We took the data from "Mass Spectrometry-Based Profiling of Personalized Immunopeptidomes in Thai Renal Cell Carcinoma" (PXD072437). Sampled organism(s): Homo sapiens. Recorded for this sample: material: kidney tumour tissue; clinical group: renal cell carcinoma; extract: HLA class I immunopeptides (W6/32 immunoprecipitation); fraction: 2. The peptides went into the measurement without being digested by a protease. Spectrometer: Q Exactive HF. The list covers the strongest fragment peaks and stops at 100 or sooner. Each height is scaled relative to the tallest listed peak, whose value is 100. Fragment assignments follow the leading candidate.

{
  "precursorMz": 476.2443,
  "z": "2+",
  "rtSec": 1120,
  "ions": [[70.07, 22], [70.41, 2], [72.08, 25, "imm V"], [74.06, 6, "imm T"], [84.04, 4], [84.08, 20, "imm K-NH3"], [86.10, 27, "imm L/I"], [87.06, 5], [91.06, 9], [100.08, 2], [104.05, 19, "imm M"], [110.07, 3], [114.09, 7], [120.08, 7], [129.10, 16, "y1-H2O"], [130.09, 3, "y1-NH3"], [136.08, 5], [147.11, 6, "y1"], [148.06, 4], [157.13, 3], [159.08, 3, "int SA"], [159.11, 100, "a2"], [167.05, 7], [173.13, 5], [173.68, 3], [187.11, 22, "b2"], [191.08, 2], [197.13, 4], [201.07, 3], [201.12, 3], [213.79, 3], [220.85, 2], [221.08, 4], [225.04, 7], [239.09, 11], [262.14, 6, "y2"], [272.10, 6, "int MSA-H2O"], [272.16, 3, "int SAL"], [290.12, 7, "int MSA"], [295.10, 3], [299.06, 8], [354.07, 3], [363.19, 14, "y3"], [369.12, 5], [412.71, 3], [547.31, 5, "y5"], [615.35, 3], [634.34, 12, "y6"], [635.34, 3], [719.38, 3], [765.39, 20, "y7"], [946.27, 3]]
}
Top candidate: SVMSALTDK
Conf.: very strong
Mods: none
Calculated monoisotopic mass: 950.4743 Da
Precursor mass error: -0.2 ppm
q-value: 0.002
Measured neutral mass: 950.474 Da